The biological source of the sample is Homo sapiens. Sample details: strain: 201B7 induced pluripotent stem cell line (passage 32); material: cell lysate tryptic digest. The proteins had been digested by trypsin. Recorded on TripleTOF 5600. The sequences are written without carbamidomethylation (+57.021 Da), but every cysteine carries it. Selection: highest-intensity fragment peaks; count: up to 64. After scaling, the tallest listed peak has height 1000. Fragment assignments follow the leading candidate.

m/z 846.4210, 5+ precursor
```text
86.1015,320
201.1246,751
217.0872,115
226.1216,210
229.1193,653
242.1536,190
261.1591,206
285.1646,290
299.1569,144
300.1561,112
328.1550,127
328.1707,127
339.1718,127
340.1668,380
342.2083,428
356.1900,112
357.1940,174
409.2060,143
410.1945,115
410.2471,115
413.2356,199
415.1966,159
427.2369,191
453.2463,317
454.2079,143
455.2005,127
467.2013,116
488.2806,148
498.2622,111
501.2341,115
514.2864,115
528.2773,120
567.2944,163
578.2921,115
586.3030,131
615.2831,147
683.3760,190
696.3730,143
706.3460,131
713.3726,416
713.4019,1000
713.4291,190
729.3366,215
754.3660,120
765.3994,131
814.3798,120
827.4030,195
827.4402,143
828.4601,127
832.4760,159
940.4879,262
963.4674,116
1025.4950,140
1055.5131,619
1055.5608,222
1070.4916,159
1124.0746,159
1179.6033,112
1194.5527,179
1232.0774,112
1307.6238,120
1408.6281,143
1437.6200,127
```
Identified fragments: 261.1591 (y2), 488.2806 (y4), 713.4019 (y6), 357.1940 (y6^2), 827.4402 (y7), 1055.5608 (y9), 528.2773 (y9^2), 1124.0746 (y20^2), 229.1193 (b2), 342.2083 (b3), 413.2356 (b4), 729.3366 (b7), 300.1561 (y5-NH3^2), 696.3730 (y6-NH3), 1179.6033 (y21-H2O^2), 1307.6238 (b26-H2O^2), 201.1246 (a2), 328.1707 (internal PMV), 427.2369 (internal PMVV), 453.2463 (internal LNPQ), 454.2079 (internal NPQN), 567.2944 (internal PQNIN)
Top candidate: DLIADSNPMVVANAVAALSEISESHPNSNLLDLNPQNINK
How sure: 90%
Theoretical neutral mass: 4227.1118 Da | Share of listed intensity explained: 45% | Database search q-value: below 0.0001 | Protein match: AP-2 complex subunit beta (AP2B1, P63010) | Protein positions: 167-206